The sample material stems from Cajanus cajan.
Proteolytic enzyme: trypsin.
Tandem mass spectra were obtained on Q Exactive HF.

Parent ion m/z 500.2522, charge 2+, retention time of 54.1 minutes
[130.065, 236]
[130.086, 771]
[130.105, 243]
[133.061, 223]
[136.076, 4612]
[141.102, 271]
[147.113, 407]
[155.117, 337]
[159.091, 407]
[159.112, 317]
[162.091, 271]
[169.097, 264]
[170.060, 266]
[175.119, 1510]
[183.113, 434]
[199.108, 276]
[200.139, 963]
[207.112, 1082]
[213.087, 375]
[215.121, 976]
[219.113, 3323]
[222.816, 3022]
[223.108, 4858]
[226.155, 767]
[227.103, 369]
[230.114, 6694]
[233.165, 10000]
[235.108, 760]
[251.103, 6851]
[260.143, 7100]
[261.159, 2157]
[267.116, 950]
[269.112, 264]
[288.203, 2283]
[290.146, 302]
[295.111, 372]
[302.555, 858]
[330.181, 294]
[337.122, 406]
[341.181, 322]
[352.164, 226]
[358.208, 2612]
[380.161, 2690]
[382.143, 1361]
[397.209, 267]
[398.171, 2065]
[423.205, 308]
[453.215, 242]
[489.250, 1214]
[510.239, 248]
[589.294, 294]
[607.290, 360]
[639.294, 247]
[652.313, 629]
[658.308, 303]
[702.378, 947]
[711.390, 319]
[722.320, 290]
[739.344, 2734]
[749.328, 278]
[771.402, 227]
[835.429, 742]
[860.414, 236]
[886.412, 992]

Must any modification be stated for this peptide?
The answer is no.

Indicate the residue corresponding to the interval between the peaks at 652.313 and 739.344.
The gap equals 87.031 and corresponds to serine (S), which has a residue mass of 87.032.

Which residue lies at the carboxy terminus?
Asparagine [N].

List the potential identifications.
#1 IFSYMKPN (99%)

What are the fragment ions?
y1 133.061
Y immonium 136.076
y2-NH3 213.087
y2 230.114
a2 233.165
b2 261.159
b3-H2O 330.181
y3-NH3 341.181
y3 358.208
int FSY-H2O 380.161
int SYM 382.143
int FSY 398.171
int YMK 423.205
y4 489.250
int SYMK 510.239
y5 652.313
y6-NH3 722.320
y6 739.344
y7 886.412

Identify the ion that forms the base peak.
m/z 233.165, ion a2, the first 2 residues (IF), charge 1+, minus CO.